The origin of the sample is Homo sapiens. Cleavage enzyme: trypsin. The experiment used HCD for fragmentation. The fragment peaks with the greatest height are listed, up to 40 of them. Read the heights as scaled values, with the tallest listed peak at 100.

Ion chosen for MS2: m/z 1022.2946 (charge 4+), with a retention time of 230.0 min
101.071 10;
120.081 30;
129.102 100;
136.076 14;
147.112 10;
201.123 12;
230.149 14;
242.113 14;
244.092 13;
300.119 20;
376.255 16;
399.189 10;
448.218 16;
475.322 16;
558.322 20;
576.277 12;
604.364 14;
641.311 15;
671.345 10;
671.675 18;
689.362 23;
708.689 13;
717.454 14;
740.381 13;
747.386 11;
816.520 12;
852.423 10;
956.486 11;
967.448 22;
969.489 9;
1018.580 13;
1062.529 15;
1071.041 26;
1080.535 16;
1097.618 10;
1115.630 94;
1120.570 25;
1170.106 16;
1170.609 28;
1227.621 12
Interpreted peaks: y1 147.112; y3 376.255; y4 475.322; y5 604.364; y6 717.454; y7 816.520; y9 1018.580; y10 1115.630; y10++ 558.322; b4 448.218; b5 576.277; b6 689.362; b7 852.423; b8 967.448; b9 1080.535; b10 1227.621; b16++ 956.486; b17+++ 671.675; b18++ 1071.041; b19++ 1120.570; b19+++ 747.386; b20++ 1170.106; y1-H2O 129.102; y10-H2O 1097.618; b6-H2O 671.345; b9-H2O 1062.529; internal-LS 201.123; internal-TK 230.149; internal-DQ 244.092; internal-PSD 300.119; internal-PSDV 399.189; internal-PSDVLE 641.311; Q immonium 101.071; F immonium 120.081; Y immonium 136.076; b20++ isotope 1170.609
Peptide: GFKDQIYDIFQKLNSNTQVVLLSATM[Oxidation]PSDVLEVTKK
P(correct): 99%
Chemical formula: C183H297N45O58S
Calculated monoisotopic mass: 4085.1395 Da
Precursor mass error: +2.4 ppm
Explained intensity: 94%
Stretches of unproven order: G1-D4, Q11-N16, L21-M26, S28-D29, T34-K35